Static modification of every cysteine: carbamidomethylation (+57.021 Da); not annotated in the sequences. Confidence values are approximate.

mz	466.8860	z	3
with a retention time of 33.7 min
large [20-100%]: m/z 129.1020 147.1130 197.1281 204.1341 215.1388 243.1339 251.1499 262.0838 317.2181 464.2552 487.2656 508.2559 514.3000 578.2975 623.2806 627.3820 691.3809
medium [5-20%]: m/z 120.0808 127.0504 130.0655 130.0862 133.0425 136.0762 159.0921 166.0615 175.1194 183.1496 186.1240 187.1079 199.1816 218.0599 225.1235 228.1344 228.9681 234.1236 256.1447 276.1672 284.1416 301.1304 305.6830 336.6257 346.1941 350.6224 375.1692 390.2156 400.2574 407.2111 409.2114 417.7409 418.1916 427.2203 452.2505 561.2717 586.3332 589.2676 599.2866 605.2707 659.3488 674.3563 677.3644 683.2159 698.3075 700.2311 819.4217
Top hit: CGTEDHIVPWGK (99%)
Molecular formula: C61H91N17O19S
Monoisotopic mass: 1397.6398 Da
Intensity explained: 24%
Bonds covered: 7 of 11
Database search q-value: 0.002
Order taken from the database: C1-G2, T3-H6
Labelled peaks: 204.1341 is y2, 487.2656 is y4, 129.1020 is y1-H2O, 147.1130 is y1, 130.0862 is y1-NH3, 133.0425 is a1, 586.3332 is y5, 390.2156 is y3, 700.2311 is b6, 186.1240 is y2-H2O, 350.6224 is b6^2, 187.1079 is y2-NH3, 159.0921 is Imm-W, 589.2676 is b10-H2O^2, 218.0599 is b2

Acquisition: Sample details: organism: Metallosphaera javensis and Candidatus Micrarchaeota ARM-1; material: whole cells; treatment: co-culture with symbiont ARM-1. Cleaved with trypsin. Instrument: Orbitrap Exploris 480, HCD.